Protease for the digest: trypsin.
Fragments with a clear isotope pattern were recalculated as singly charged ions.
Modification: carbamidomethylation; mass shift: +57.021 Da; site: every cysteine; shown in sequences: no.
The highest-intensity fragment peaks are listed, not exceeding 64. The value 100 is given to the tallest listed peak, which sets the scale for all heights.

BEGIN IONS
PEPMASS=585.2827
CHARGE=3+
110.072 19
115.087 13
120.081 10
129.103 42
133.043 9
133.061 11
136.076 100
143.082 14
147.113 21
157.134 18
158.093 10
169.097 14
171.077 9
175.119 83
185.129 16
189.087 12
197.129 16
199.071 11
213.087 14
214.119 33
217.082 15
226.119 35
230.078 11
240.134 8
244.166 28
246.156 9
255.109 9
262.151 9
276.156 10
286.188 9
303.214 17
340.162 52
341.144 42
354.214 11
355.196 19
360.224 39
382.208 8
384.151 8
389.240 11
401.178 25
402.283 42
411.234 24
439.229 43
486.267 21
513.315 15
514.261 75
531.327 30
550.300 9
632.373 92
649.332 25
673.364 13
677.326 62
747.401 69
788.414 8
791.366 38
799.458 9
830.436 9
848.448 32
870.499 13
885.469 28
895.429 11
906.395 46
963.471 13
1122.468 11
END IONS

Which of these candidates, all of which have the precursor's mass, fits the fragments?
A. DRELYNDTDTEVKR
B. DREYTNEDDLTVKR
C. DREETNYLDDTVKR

Option A. How many b and y ions does each candidate match? 14 for A, 5 for B and 5 for C.

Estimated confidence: firm
Peaks accounted for: [(136.076, "immonium Y"), (632.373, "y5"), (175.119, "y1"), (514.261, "b4"), (747.401, "y6"), (677.326, "b5"), (906.395, "b7"), (402.283, "y3"), (791.366, "b6"), (848.448, "y7"), (531.327, "y4"), (649.332, "a5"), (401.178, "b3"), (486.267, "a4"), (303.214, "y2"), (513.315, "y4-H2O"), (217.082, "DT internal"), (963.471, "y8"), (189.087, "DT-CO internal"), (1122.468, "b9"), (199.071, "DT-H2O internal"), (230.078, "ND internal"), (158.093, "y1-NH3"), (255.109, "b2-NH3"), (830.436, "y7-H2O"), (286.188, "y2-NH3"), (384.151, "b3-NH3")]